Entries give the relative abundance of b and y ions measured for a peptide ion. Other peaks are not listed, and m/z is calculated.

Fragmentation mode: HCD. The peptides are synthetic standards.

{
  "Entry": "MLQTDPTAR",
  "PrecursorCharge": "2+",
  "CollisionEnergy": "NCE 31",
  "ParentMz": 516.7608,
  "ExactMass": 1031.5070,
  "peak_mz": [444.257, 788.390, 175.119, 660.331, 245.132, 559.283, 373.190, 451.241, 901.474, 347.204, 394.698, 222.632, 280.145, 246.156, 589.265],
  "abundance": [1.00, 0.52, 0.49, 0.41, 0.19, 0.18, 0.12, 0.11, 0.08, 0.07, 0.07, 0.06, 0.05, 0.05, 0.04],
  "annotation": ["y4", "y7", "y1", "y6", "b2", "y5", "b3", "y8^2", "y8", "y3", "y7^2", "y4^2", "y5^2", "y2", "b5"]
}

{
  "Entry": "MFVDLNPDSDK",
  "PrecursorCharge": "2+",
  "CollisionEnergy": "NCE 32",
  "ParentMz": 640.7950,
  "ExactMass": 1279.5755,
  "peak_mz": [279.116, 561.251, 1002.474, 903.405, 147.113, 675.294, 788.378, 349.172, 1149.542, 262.140, 378.185, 464.199, 338.151, 817.391],
  "abundance": [1.00, 0.98, 0.98, 0.89, 0.48, 0.36, 0.34, 0.24, 0.22, 0.19, 0.17, 0.06, 0.03, 0.01],
  "annotation": ["b2", "y5", "y9", "y8", "y1", "y6", "y7", "y3", "y10", "y2", "b3", "y4", "y6^2", "b7"]
}

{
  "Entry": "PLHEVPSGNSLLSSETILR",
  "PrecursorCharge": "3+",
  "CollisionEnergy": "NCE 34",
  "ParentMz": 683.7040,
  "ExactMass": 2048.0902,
  "peak_mz": [805.441, 918.525, 576.314, 718.409, 509.751, 1018.495, 477.246, 502.335, 175.119, 631.377, 1131.579, 466.235, 1031.609, 931.463, 817.420, 288.203, 1118.642, 348.203, 401.287, 760.399, 673.367, 566.293, 211.144, 337.187, 409.214, 1244.663, 380.703],
  "abundance": [1.00, 0.73, 0.42, 0.29, 0.20, 0.19, 0.17, 0.16, 0.15, 0.11, 0.10, 0.10, 0.09, 0.08, 0.07, 0.05, 0.04, 0.04, 0.04, 0.02, 0.02, 0.02, 0.02, 0.01, 0.01, 0.01, 0.01],
  "annotation": ["y7", "y8", "b5", "y6", "b10^2", "b10", "b4", "y4", "y1", "y5", "b11", "b9^2", "y9", "b9", "b8", "y2", "y10", "b3", "y3", "b7", "b6", "b11^2", "b2", "b6^2", "b8^2", "b12", "b7^2"]
}

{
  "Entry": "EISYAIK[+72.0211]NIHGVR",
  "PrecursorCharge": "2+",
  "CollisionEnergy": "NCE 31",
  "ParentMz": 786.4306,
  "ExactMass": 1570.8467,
  "peak_mz": [895.511, 1079.632, 1008.595, 468.268, 331.209, 695.395, 1329.727, 175.119, 1242.695, 243.134, 665.367, 330.166, 564.266, 581.352, 540.320, 448.259, 493.229, 504.801, 274.187, 1241.652, 621.851, 677.350, 721.909, 877.467, 991.509, 1298.674, 1104.594, 1397.742, 649.841, 621.330, 699.375],
  "abundance": [1.00, 0.65, 0.61, 0.60, 0.59, 0.56, 0.44, 0.34, 0.30, 0.29, 0.27, 0.26, 0.21, 0.19, 0.14, 0.13, 0.12, 0.11, 0.07, 0.05, 0.05, 0.05, 0.03, 0.02, 0.02, 0.01, 0.01, 0.01, 0.01, 0.01, 0.01],
  "annotation": ["y7", "y9", "y8", "y4", "y3", "y6", "y11", "y1", "y10", "b2", "y11^2", "b3", "b5", "y5", "y9^2", "y7^2", "b4", "y8^2", "y2", "b10", "y10^2", "b6", "y12^2", "b7", "b8", "b11", "b9", "b12", "b11^2", "b10^2", "b12^2"]
}

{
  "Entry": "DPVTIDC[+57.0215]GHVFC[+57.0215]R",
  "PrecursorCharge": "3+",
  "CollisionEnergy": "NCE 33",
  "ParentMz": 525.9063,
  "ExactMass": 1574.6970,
  "peak_mz": [1050.424, 632.782, 525.716, 482.218, 213.087, 581.286, 468.202, 775.367, 582.258, 935.397, 175.119, 312.155, 682.316, 359.676, 335.150, 1163.508, 388.187, 413.203, 1264.556, 526.287],
  "abundance": [1.00, 0.90, 0.86, 0.67, 0.58, 0.56, 0.55, 0.46, 0.42, 0.39, 0.33, 0.23, 0.23, 0.16, 0.16, 0.14, 0.10, 0.06, 0.04, 0.03],
  "annotation": ["y8", "y10^2", "y8^2", "y3", "b2", "y4", "y7^2", "y6", "y9^2", "y7", "y1", "b3", "y11^2", "y5^2", "y2", "y9", "y6^2", "b4", "y10", "b5"]
}

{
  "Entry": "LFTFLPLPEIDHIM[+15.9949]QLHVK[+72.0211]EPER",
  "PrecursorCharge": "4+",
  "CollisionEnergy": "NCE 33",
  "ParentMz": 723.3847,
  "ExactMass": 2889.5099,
  "peak_mz": [687.014, 1030.017, 261.160, 1135.086, 362.207, 730.373, 829.441, 401.214, 757.060, 860.428, 966.500, 802.914, 175.119, 916.970, 530.257, 1079.584, 1354.678, 981.491, 794.754, 1207.643, 1086.560, 611.649, 483.754, 509.276, 724.709, 734.385, 677.843, 540.296, 1467.762, 1604.821, 654.663, 1191.628],
  "abundance": [1.00, 0.95, 0.41, 0.33, 0.29, 0.26, 0.25, 0.23, 0.20, 0.20, 0.19, 0.17, 0.14, 0.09, 0.09, 0.08, 0.08, 0.07, 0.07, 0.07, 0.07, 0.06, 0.06, 0.06, 0.06, 0.06, 0.05, 0.04, 0.03, 0.03, 0.02, 0.02],
  "annotation": ["y16^3", "y16^2", "b2", "y18^2", "b3", "y5", "y6", "y3", "y18^3", "y13^2", "y7", "y12^2", "y1", "y14^2", "y4", "y8", "y10", "y15^2", "y19^3", "y9", "y17^2", "y14^3", "y7^2", "b4", "y17^3", "y11^2", "y10^2", "y8^2", "y11", "y12", "y15^3", "y19^2"]
}

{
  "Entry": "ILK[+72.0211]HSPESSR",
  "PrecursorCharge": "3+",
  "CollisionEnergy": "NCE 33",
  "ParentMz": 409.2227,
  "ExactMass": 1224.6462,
  "peak_mz": [575.278, 662.310, 799.369, 349.183, 400.188, 500.246, 478.226, 175.119, 288.143],
  "abundance": [1.00, 0.99, 0.66, 0.40, 0.26, 0.23, 0.22, 0.19, 0.19],
  "annotation": ["y5", "y6", "y7", "y3", "y7^2", "y8^2", "y4", "y1", "y5^2"]
}

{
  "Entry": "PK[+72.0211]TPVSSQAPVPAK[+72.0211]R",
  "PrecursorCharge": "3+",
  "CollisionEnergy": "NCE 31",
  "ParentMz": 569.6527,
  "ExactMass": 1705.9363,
  "peak_mz": [739.446, 543.325, 175.119, 595.345, 272.166, 370.227, 399.224, 341.692, 606.341, 484.756, 298.176, 682.377, 968.505, 810.483, 642.393, 1164.626, 385.208, 446.272, 769.409, 248.642, 321.700, 631.343, 1025.574, 496.277, 654.867, 938.542],
  "abundance": [1.00, 0.64, 0.52, 0.23, 0.21, 0.19, 0.19, 0.18, 0.17, 0.12, 0.10, 0.09, 0.08, 0.08, 0.07, 0.04, 0.04, 0.04, 0.03, 0.03, 0.01, 0.01, 0.01, 0.01, 0.01, 0.01],
  "annotation": ["y6", "y4", "y1", "b5", "y4^2", "y6^2", "b3", "b6^2", "y11^2", "b9^2", "b2", "b6", "b9", "y7", "y5", "b11", "b7^2", "y3", "b7", "b4^2", "y5^2", "b12^2", "y9", "b4", "y12^2", "y8"]
}

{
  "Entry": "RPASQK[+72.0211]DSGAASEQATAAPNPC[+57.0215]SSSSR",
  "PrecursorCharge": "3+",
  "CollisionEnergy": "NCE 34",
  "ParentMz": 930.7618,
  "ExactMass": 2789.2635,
  "peak_mz": [1141.560, 1357.634, 1070.522, 855.432, 535.765, 778.869, 1228.592, 175.119, 571.283, 500.246, 743.350, 999.485, 614.799, 942.464, 523.247, 740.405, 829.392, 1485.693, 254.161, 1799.852, 349.183, 1556.730, 1265.067, 436.215, 679.321, 540.289, 262.151, 1133.500, 1728.815, 471.736],
  "abundance": [1.00, 0.70, 0.62, 0.54, 0.53, 0.45, 0.43, 0.37, 0.31, 0.27, 0.27, 0.25, 0.25, 0.22, 0.19, 0.18, 0.17, 0.14, 0.13, 0.13, 0.10, 0.10, 0.09, 0.09, 0.09, 0.08, 0.08, 0.08, 0.07, 0.06],
  "annotation": ["b11", "b13", "b10", "b7", "b10^2", "b15^2", "b12", "y1", "b11^2", "b9^2", "b14^2", "b9", "b12^2", "b8", "y5", "b6", "b16^2", "b14", "b2", "b18", "y3", "b15", "b25^2", "y4", "b13^2", "b5", "y2", "y11", "b17", "b8^2"]
}

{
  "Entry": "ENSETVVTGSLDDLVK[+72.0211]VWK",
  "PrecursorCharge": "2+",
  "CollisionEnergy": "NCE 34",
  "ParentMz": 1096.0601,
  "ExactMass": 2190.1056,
  "peak_mz": [632.377, 333.192, 1531.837, 1432.768, 1331.721, 147.113, 244.093],
  "abundance": [1.00, 0.74, 0.57, 0.51, 0.48, 0.43, 0.39],
  "annotation": ["y4", "y2", "y13", "y12", "y11", "y1", "b2"]
}

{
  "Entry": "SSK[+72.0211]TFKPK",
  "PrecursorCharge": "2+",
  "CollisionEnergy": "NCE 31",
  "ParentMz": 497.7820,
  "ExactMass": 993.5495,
  "peak_mz": [244.166, 620.377, 410.750, 820.493, 519.329, 147.113, 454.266, 175.071, 375.187, 372.261, 476.235, 907.525, 848.451, 623.304, 424.729, 238.621, 751.398],
  "abundance": [1.00, 0.68, 0.45, 0.32, 0.30, 0.30, 0.30, 0.25, 0.20, 0.18, 0.16, 0.04, 0.03, 0.03, 0.01, 0.01, 0.01],
  "annotation": ["y2", "y5", "y6^2", "y6", "y4", "y1", "y7^2", "b2", "b3", "y3", "b4", "y7", "b7", "b5", "b7^2", "b4^2", "b6"]
}